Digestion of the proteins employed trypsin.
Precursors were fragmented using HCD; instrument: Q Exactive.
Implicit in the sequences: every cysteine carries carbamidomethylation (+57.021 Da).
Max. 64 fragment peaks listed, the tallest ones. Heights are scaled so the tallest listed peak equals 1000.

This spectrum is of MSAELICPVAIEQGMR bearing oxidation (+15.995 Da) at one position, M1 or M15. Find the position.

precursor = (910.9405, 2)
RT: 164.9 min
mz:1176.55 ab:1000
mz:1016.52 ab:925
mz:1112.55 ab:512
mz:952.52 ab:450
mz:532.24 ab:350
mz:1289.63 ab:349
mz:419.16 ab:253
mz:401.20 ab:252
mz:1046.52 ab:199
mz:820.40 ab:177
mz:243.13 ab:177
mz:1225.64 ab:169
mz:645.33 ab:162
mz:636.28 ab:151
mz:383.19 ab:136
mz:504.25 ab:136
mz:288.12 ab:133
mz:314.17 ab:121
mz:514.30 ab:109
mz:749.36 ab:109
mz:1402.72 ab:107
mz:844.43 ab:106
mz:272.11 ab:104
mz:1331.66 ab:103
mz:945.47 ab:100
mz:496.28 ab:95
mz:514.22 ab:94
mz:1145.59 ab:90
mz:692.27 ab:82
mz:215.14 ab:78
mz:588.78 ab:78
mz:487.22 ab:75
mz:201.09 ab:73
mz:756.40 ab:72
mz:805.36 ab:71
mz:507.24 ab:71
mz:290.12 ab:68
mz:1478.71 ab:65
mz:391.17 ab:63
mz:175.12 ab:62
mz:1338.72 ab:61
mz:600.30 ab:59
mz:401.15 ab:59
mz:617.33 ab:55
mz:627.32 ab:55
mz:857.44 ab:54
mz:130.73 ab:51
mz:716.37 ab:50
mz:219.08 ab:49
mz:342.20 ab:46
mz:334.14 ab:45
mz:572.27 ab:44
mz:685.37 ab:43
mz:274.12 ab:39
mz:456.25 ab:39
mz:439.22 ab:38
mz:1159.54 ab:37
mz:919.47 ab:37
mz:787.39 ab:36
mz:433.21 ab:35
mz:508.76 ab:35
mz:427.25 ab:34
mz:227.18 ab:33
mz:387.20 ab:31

Take b5+ at 532.24, y9+ at 1016.52 and y10+ at 1176.55: this evidence fits M15 and not M1. The position is M15, as in MSAELICPVAIEQGM[Oxidation]R.

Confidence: probable
Runners-up: MTGELICPVAIEQGM[Oxidation]R (outside chance)
Fragment assignments for the leading candidate: 175.12 [y1+], 507.24 [y4+], 636.28 [y5+], 749.36 [y6+], 820.40 [y7+], 919.47 [y8+], 1016.52 [y9+], 508.76 [y9++], 1176.55 [y10+], 588.78 [y10++], 1289.63 [y11+], 1402.72 [y12+], 219.08 [b2+], 290.12 [b3+], 419.16 [b4+], 532.24 [b5+], 645.33 [b6+], 805.36 [b7+], 572.27 [y5-CH4SO+], 756.40 [y7-CH4SO+], 952.52 [y9-CH4SO+], 1112.55 [y10-CH4SO+], 1225.64 [y11-CH4SO+], 1338.72 [y12-CH4SO+], 272.11 [b3-H2O+], 401.15 [b4-H2O+], 627.32 [b6-H2O+], 391.17 [a4+], 504.25 [a5+], 617.33 [a6+], 201.09 [AE internal], 215.14 [EL-CO internal], 227.18 [LI internal], 243.13 [EL internal], 274.12 [IC internal], 288.12 [SAE internal], 314.17 [AEL internal], 387.20 [LIC internal], 401.20 [SAEL internal], 427.25 [AELI internal]